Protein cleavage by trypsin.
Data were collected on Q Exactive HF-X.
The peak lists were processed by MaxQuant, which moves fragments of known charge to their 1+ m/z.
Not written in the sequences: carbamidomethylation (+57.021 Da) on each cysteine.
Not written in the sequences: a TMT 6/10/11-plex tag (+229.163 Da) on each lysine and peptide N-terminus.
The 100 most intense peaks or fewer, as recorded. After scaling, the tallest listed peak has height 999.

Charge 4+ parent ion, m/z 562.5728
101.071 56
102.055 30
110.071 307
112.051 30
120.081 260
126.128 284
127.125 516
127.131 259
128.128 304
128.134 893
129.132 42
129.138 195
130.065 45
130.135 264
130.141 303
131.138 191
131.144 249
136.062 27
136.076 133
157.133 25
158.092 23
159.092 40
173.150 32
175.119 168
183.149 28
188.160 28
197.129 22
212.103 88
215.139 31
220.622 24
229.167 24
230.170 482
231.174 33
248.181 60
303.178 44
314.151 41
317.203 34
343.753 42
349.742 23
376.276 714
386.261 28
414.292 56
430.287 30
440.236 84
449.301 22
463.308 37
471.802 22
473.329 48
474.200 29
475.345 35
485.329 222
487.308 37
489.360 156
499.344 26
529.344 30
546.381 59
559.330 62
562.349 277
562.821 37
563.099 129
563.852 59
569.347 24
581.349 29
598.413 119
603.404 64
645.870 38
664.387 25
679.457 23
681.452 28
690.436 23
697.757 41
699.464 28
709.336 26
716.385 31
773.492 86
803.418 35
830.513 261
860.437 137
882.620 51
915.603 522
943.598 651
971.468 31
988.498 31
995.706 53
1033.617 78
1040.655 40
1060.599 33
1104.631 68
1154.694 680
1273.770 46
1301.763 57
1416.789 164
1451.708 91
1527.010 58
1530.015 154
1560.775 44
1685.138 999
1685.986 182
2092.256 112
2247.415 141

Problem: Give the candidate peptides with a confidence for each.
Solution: KGEGLPNFDNNNIK
Assignment confidence: 0.99

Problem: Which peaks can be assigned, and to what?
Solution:
mz,ion
376.276,y1
489.360,y2
603.404,y3
773.492,b3
830.513,b4
943.598,b5
1040.655,b6
1154.694,b7
1301.763,b8
1416.789,b9
915.603,a5
1273.770,a8
474.200,int. PNFD
102.055,imm(E)
120.081,imm(F)
230.170,intact tag
126.128,reporter ion
127.125,reporter ion
127.131,reporter ion
128.128,reporter ion
128.134,reporter ion
129.132,reporter ion
129.138,reporter ion
130.135,reporter ion
130.141,reporter ion
131.138,reporter ion
131.144,reporter ion
231.174,intact tag M+1